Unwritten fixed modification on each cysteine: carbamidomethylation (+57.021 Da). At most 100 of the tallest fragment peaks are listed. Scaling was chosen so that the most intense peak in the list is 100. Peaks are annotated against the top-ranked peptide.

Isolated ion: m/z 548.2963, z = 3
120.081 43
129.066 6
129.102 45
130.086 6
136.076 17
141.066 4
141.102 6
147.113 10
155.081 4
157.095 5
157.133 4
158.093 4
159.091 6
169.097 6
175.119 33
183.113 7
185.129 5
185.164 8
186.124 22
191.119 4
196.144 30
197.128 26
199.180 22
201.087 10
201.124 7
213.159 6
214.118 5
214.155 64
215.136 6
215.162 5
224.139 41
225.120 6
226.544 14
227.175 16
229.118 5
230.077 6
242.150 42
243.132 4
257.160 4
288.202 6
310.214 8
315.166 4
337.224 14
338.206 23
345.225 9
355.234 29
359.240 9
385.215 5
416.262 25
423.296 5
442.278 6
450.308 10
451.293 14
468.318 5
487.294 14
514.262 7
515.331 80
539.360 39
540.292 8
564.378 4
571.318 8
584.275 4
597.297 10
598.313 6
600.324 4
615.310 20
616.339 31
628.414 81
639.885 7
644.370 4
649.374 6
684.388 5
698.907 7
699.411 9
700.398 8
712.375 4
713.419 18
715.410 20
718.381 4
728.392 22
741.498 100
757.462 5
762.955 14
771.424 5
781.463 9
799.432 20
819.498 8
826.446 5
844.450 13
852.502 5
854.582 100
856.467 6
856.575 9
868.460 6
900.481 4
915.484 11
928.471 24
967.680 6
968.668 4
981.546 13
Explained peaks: y1 +R = 175.119, y2 +L = 288.202, y3 +A = 359.240, y4 +Q = 487.294, y5 +E = 616.339, y6 +V = 715.410, y7 +E = 844.450, y8 +A = 915.484, b3 +RID = 385.215, b4 +E = 514.262, b5 +T = 615.310, b6 +L = 728.392, b7 +A = 799.432, b8 +E = 928.471, y1-NH3 = 158.093, y7-H2O = 826.446, b5-H2O = 597.297, a6 = 700.398, a8 = 900.481
Call: RIDETLAEVEQALR (high, 99%)
Modifications: none
Explained intensity: 17%
Backbone bonds with an ion: 11 of 13
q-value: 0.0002
Protein: CRISPR-associated protein, Cmr1 family (Ferpe_1537, H9UDL2)
Species: Fervidobacterium pennivorans
Neutral mass: 1641.867 Da
Likely co-fragmented peptide: QLILIVAAVR/2 at m/z 548.37, with b2 = 242.150, y3 = 345.225, b3 = 355.234, y4 = 416.262, b4 = 468.318, y5 = 515.331, y6 = 628.414, y7 = 741.498, y8 = 854.582

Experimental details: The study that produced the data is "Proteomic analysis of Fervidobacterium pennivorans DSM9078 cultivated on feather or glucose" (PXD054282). Derived from Fervidobacterium pennivorans DSM 9078. Recorded for this sample: strain: DSM 9078; genome: CP003260. Digested with trypsin. The data come from Orbitrap Exploris 480.